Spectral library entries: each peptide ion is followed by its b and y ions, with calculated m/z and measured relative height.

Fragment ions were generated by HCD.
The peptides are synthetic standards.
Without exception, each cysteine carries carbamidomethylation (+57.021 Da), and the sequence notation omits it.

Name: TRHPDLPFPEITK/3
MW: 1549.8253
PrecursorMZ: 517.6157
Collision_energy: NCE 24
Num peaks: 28
147.113 5 y1
248.160 5 y2
258.156 4 b2
294.174 7 y5^2
304.151 91 b5^2
360.693 84 b6^2
361.245 5 y3
367.708 1 y6^2
395.215 35 b3
409.219 34 b7^2
416.234 77 y7^2
472.776 10 y8^2
482.754 16 b8^2
490.287 2 y4
531.280 1 b9^2
578.816 25 y10^2
587.340 68 y5
595.801 9 b10^2
607.295 37 b5
652.343 4 b11^2
702.867 2 b12^2
720.379 61 b6
734.408 19 y6
831.461 100 y7
944.545 11 y8
964.500 5 b8
1059.572 2 y9
1190.595 1 b10

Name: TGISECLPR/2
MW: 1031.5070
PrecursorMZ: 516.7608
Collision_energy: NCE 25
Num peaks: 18
159.076 8 b2
175.119 1 y1
272.160 18 b3
337.668 1 y5^2
359.193 4 b4
381.184 3 y6^2
385.256 5 y3
437.726 15 y7^2
466.237 2 y8^2
488.235 1 b5
545.286 15 y4
648.266 1 b6
674.329 18 y5
761.350 100 b7
761.361 100 y6
858.403 1 b8
874.445 9 y7
931.467 6 y8

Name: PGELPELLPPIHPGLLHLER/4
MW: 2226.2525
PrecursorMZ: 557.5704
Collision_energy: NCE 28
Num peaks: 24
175.119 1 y1
277.656 1 y4^2
284.124 2 b3
397.208 8 b4
417.246 1 y3
427.919 3 y11^3
460.270 45 y12^3
467.777 3 y8^2
494.261 1 b5
497.965 1 y13^3
536.307 3 y9^2
554.305 1 y4
592.849 1 y10^2
611.024 3 y16^3
623.304 17 b6
641.375 15 y11^2
689.901 100 y12^2
736.388 29 b7
746.443 5 y13^2
802.985 1 y14^2
849.472 7 b8
934.547 4 y8
1071.606 1 y9
1281.743 1 y11

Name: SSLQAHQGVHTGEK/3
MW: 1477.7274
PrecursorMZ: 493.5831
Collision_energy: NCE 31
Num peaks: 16
147.113 14 y1
175.071 41 b2
286.145 7 y5^2
333.177 7 y3
416.214 5 b4
434.225 13 y4
496.749 46 y9^2
523.262 7 b10^2
532.268 56 y10^2
571.283 19 y5
596.297 44 y11^2
652.839 100 y12^2
696.355 31 y13^2
727.373 17 y7
855.432 17 y8
1063.528 8 y10

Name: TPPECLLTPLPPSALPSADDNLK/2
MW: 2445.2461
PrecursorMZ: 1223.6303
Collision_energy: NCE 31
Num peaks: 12
662.841 8 y13^2
698.318 12 b6
811.402 29 b7
859.416 48 y8
912.450 20 b8
972.500 8 y9
1122.586 18 b10
1173.106 14 y22^2
1227.622 10 y12
1324.674 100 y13
1534.811 59 y15
1635.859 19 y16

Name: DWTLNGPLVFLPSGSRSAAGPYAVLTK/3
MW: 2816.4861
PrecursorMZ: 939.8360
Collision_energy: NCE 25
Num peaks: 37
147.113 3 y1
248.160 5 y2
302.114 41 b2
361.245 6 y3
403.161 56 b3
460.313 2 y4
516.245 13 b4
531.350 1 y5
617.351 1 y12^2
630.288 11 b5
660.867 1 y13^2
687.310 17 b6
689.378 2 y14^2
732.894 3 y15^2
781.420 81 y16^2
791.466 1 y7
837.962 36 y17^2
848.488 3 y8
897.446 3 b8
911.497 100 y18^2
914.473 1 b17^2
961.031 24 y19^2
985.510 1 b19^2
990.562 1 y10
996.515 6 b9
1017.573 4 y20^2
1066.099 73 y21^2
1077.594 2 y11
1094.610 92 y22^2
1151.631 91 y23^2
1208.173 24 y24^2
1256.667 3 b11
1258.697 16 y25^2
1336.198 1 b26^2
1561.833 6 y16
1674.917 1 y17
1821.986 1 y18

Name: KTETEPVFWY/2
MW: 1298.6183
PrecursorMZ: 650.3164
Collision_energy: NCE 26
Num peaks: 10
182.081 38 y1
368.160 28 y2
466.740 2 b8^2
515.229 5 y3
559.779 8 b9^2
589.283 12 b5
711.350 7 y5
785.404 36 b7
932.472 100 b8
1118.552 23 b9

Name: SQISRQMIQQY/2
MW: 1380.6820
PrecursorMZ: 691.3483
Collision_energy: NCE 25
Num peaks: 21
182.081 22 y1
216.098 36 b2
310.140 34 y2
329.182 5 b3
416.211 6 b7^2
416.214 6 b4
438.198 15 y3
472.753 7 b8^2
536.782 19 b9^2
551.282 7 y4
572.315 11 b5
600.811 32 b10^2
682.323 10 y5
700.374 6 b6
831.414 35 b7
944.498 100 b8
966.483 5 y7
1053.515 18 y8
1072.557 89 b9
1166.599 17 y9
1200.615 9 b10

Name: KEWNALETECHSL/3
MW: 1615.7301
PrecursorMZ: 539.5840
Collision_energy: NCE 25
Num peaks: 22
132.102 3 y1
219.134 4 y2
279.637 4 b4^2
315.156 16 b5^2
323.137 2 y5^2
356.193 8 y3
371.698 8 b6^2
373.661 17 y6^2
436.219 4 b7^2
438.182 5 y7^2
444.224 2 b3
486.743 5 b8^2
494.724 4 y8^2
516.224 23 y4
558.267 18 b4
629.304 100 b5
645.266 16 y5
742.388 29 b6
746.314 56 y6
871.431 17 b7
875.356 54 y7
988.440 4 y8

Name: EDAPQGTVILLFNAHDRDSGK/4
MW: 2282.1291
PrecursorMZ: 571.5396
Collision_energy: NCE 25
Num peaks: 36
147.113 2 y1
204.134 1 y2
245.077 9 b2
291.166 4 y3
316.114 4 b3
339.164 1 y6^2
382.848 2 y10^3
406.193 1 y4
407.694 1 y7^2
420.542 7 y11^3
443.212 2 y8^2
458.237 12 y12^3
495.932 13 y13^3
500.234 9 y9^2
528.955 3 y14^3
541.225 2 b5
562.294 4 y5
562.637 1 y15^3
573.768 64 y10^2
581.644 9 y16^3
598.247 3 b6
624.331 5 y17^3
630.310 84 y11^2
656.681 100 y18^3
677.321 1 y6
680.360 15 y19^3
686.852 98 y12^2
699.294 8 b7
743.394 64 y13^2
792.928 16 y14^2
798.363 12 b8
843.452 2 y15^2
871.963 8 y16^2
911.447 5 b9
935.992 2 y17^2
1024.531 2 b10

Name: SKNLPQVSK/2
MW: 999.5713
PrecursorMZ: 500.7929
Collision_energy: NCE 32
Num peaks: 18
147.113 53 y1
216.134 49 b2
234.145 21 y2
330.177 18 b3
333.213 14 y3
334.690 2 b6^2
384.224 10 b7^2
443.261 18 b4
457.277 12 y8^2
461.272 4 y4
540.314 6 b5
558.325 100 y5
668.373 5 b6
671.409 23 y6
767.441 5 b7
785.452 65 y7
854.473 11 b8
913.547 1 y8

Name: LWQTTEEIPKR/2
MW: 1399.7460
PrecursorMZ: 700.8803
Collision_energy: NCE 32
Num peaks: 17
175.119 28 y1
300.171 60 b2
400.267 59 y3
428.229 15 b3
436.745 2 y7^2
487.269 2 y8^2
513.351 24 y4
529.277 4 b4
551.299 14 y9^2
642.393 24 y5
644.338 17 y10^2
771.436 29 y6
872.484 50 y7
888.410 2 b7
973.531 100 y8
1101.590 88 y9
1287.669 3 y10